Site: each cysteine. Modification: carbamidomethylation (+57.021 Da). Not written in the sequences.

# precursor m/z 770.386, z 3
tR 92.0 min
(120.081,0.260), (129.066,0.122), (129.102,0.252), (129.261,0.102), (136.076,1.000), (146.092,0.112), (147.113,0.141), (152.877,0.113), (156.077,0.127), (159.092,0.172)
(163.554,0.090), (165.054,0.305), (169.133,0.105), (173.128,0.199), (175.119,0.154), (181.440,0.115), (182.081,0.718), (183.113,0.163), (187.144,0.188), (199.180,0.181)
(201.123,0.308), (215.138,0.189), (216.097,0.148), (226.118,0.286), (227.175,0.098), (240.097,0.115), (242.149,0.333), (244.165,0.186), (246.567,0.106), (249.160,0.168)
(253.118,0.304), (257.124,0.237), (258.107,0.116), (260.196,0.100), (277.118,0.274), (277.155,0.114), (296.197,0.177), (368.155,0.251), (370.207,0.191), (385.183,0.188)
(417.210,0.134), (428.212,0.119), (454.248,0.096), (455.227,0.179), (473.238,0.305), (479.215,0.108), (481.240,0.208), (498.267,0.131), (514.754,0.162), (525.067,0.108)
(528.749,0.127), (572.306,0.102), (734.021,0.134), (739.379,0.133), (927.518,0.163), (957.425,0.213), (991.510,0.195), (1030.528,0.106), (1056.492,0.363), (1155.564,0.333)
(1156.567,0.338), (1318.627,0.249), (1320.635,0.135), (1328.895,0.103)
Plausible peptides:
#1 ISSTSHTQDVVYLQQQLQAY | 0.90
PTMs: none
Calculated mass: 2308.1335 Da
Matched intensity: 40%
Bonds covered: 7 of 19
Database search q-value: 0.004
Protein: Thyroid receptor-interacting protein 11 (TRIP11, Q15643)
Position in protein: 1075-1094
Taxon: Homo sapiens
Measured neutral mass: 2308.136 Da
Specificity: one end was not made by the enzyme
Stretches of unproven order: I1-S2, S3-D9, L13-Q18
Annotated peaks: 136.076 is Imm-Y, 173.128 is a2, 182.081 is y1, 183.113 is b2-H2O, 201.123 is b2, 253.118 is y2, 370.207 is internal LQQ, 385.183 is internal QQQ, 479.215 is b9(2+), 498.267 is internal LQQQ, 528.749 is b10(2+), 957.425 is b9, 991.510 is y8, 1056.492 is b10, 1155.564 is b11, 1156.567 is b11 isotope, 1318.627 is b12

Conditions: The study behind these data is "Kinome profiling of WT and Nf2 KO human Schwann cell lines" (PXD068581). Species sampled: Homo sapiens. Sample details: strain: hTERT ipn02.3 2lambda Schwann cell line; material: cultured Schwann cells; genotype: NF2 knockout; clone: NF2 knockout clone 3; medium: DMEM with 10% fetal bovine serum; extract: multiplexed kinase inhibitor bead (MIB) enrichment. The peptides result from digestion with trypsin. Instrument = Q Exactive HF; fragmentation = HCD.